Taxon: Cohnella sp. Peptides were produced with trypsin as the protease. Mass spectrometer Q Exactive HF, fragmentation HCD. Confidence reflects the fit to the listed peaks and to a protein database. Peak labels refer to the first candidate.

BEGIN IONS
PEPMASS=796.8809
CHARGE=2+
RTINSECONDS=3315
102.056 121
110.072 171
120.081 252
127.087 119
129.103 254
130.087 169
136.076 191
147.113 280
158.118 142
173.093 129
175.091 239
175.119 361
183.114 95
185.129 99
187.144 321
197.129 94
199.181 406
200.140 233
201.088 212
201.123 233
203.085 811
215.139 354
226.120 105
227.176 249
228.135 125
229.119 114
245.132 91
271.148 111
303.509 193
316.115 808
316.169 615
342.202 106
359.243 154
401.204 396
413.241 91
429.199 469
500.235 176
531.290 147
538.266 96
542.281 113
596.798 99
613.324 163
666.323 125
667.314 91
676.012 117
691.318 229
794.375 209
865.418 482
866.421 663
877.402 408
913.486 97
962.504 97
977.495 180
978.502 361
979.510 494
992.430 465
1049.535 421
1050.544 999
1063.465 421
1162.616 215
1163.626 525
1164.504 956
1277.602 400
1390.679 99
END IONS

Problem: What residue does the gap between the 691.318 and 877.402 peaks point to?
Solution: The gap is 186.084, which matches tryptophan (W), residue mass 186.079.

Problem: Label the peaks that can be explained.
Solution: y1 (175.12), y3 (359.24), y5 (531.29), y6 (691.32), y7 (877.40), y8 (992.43), y9 (1063.47), y10 (1164.50), y11 (1277.60), y12 (1390.68), b2 (203.09), b3 (316.17), a2 (175.09), int. ITAD (401.20)

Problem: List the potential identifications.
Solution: AMIITADWC[Carbamidomethyl]GDALR
Certainty: 0.99
Could also be: nothing close

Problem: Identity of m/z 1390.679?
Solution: That peak, m/z 1390.679, is y12: the last 12 residues (IITADWCGDALR), charge 1+.

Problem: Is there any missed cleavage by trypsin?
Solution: None present.

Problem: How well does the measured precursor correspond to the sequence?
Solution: Computed m/z 796.8816, giving -0.9 ppm error.